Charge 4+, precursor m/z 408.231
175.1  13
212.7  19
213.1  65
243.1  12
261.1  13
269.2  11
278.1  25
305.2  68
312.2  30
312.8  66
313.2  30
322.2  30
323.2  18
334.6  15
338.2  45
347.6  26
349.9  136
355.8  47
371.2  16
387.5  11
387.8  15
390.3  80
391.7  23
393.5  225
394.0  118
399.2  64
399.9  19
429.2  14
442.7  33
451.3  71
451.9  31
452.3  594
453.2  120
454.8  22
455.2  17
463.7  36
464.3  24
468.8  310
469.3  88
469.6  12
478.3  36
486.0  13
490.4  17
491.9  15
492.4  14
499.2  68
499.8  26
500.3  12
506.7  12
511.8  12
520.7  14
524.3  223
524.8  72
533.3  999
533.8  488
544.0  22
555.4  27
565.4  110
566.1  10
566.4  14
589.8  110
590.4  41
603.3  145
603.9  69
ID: [TMTpro]-FIEERPELHR 99%
Elemental formula: C67[13C]7H117N19[15N]2O20; Matched intensity: 53%; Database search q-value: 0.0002; Protein: CDP-glycosylpolyol phosphate:glycosylpolyol glycosylpolyolphosphotransferase (KY5_3162c, A0A291Q8Q4); Location: 238-247; Species: Streptomyces formicae
Ion assignments: {"533.3": "y8++", "452.3": "b1", "468.8": "y7++", "524.3": "y8-H2O++", "603.3": "b7++", "453.2": "b1 iso1", "394.0": "y9+++", "565.4": "b2", "589.8": "y9++", "312.2": "y2"}

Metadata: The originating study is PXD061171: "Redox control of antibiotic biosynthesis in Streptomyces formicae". Material from Streptomyces formicae was analysed. Experimental condition: material: whole-cell biomass; medium: SFM agar; time: 5 days growth. The peptides come from proteins digested with trypsin. Instrument: Orbitrap Eclipse (fragmentation by CID). Fragment tolerance: 0.5 m/z.